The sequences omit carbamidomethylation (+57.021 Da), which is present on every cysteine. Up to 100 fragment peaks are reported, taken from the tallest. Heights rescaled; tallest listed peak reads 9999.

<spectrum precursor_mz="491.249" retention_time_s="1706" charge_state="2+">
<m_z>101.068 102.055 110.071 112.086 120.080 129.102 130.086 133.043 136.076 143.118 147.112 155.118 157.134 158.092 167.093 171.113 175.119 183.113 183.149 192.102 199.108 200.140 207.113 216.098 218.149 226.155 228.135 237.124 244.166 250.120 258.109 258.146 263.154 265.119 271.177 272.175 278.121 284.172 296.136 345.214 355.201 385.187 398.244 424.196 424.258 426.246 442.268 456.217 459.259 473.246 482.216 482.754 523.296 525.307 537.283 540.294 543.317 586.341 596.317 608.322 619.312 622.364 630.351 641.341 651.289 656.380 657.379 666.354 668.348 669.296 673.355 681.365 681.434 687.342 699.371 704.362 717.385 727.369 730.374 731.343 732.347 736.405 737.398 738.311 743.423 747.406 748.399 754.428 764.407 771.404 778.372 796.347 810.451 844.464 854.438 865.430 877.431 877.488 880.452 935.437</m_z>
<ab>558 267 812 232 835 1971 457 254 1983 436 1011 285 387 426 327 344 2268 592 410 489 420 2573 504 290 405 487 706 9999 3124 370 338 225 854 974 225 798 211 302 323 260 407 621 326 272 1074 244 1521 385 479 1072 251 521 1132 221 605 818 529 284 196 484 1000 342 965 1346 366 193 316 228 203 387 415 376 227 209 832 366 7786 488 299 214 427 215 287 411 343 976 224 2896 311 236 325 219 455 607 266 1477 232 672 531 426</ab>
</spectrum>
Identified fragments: 147.11 y1 +K, 244.17 y2 +P, 345.21 y3 +T, 442.27 y4 +P, 543.32 y5 +T, 630.35 y6 +S, 717.39 y7 +S, 880.45 y8 +Y, 265.12 b2 +TY, 129.10 y1-H2O, 130.09 y1-NH3, 226.16 y2-H2O, 424.26 y4-H2O, 525.31 y5-H2O, 263.15 y5-H2O^2+, 699.37 y7-H2O, 237.12 a2, 171.11 internal TP-CO, 199.11 internal TP, 136.08 imm. Y
Suggested sequence: TYSSTPTPK [99%]
Cleavages seen: 8 of 8
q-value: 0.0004
Neutral mass: 980.483 Da
Order not shown by the fragments: none

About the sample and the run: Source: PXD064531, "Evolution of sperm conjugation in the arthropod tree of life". The digest was prepared with trypsin. Acquisition was done on Orbitrap Fusion Lumos.